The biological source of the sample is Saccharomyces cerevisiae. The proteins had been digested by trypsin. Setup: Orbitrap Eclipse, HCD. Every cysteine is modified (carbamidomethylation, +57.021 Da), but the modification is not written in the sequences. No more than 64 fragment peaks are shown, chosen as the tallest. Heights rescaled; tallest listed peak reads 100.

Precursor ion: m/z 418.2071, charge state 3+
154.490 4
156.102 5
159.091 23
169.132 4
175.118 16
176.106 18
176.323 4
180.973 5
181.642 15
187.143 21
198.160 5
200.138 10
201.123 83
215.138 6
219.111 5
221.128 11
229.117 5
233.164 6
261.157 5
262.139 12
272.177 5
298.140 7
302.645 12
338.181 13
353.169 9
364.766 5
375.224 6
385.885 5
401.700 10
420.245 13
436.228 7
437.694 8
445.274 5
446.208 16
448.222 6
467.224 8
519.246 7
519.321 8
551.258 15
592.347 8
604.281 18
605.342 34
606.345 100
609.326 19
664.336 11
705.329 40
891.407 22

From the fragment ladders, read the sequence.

A neutral mass of 1251.599 Da follows from the precursor at m/z 418.2071 with charge 3+.

Series: y; read from: C-terminus; start: water plus a proton (19.018):
y1 175.118: +156.100 = R
y2 338.181: +163.063 = Y
y3 467.224: +129.043 = E
y4 604.281: +137.057 = H
y5 705.329: +101.048 = T
y6 891.407: +186.078 = W
Delta (MH+ - last y): 361.20 = a stretch of undetermined residues

Combined: [361.20 Da]WTHEYR. These steps give only the mass of each gap.

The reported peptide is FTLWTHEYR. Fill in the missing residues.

361.20: FTL, 361.200 by calculation
Its calculated mass is 1251.604 Da, and the precursor gives 1251.599.

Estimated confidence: near certain, 99%
Fragment annotation:
175.118	y1
338.181	y2
467.224	y3
604.281	y4
302.645	y4^2
705.329	y5
353.169	y5^2
891.407	y6
446.208	y6^2
437.694	y6-17^2
221.128	a2
159.091	Imm-W